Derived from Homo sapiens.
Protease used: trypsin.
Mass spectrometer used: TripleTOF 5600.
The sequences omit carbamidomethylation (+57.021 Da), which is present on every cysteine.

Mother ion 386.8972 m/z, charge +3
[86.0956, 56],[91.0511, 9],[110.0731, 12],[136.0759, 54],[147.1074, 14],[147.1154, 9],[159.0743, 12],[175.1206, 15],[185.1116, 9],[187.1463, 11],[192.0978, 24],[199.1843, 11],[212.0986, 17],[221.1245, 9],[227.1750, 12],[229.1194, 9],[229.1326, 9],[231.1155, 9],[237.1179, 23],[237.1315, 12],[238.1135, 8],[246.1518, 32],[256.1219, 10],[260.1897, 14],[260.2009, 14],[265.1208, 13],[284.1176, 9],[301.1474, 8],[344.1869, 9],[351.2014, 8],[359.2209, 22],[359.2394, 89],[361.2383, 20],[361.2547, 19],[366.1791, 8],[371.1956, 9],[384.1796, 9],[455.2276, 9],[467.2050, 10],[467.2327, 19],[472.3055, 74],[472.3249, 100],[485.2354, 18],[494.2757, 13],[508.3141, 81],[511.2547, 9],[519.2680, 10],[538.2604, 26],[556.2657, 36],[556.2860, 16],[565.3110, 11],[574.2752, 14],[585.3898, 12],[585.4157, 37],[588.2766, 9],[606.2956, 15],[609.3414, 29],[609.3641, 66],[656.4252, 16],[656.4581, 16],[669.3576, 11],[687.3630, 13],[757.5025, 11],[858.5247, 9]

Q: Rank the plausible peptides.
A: ASAATTAILIAR, almost certain

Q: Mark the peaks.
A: 472.3249 y4, 359.2394 y3, 86.0956 L/I immonium, 585.4157 y5, 556.2657 b7-H2O, 246.1518 y2, 485.2354 b6-H2O, 656.4581 y6, 175.1206 y1, 574.2752 b7, 687.3630 b8, 159.0743 b2, 757.5025 y7, 669.3576 b8-H2O, 229.1326 y2-NH3, 858.5247 y8, 301.1474 b4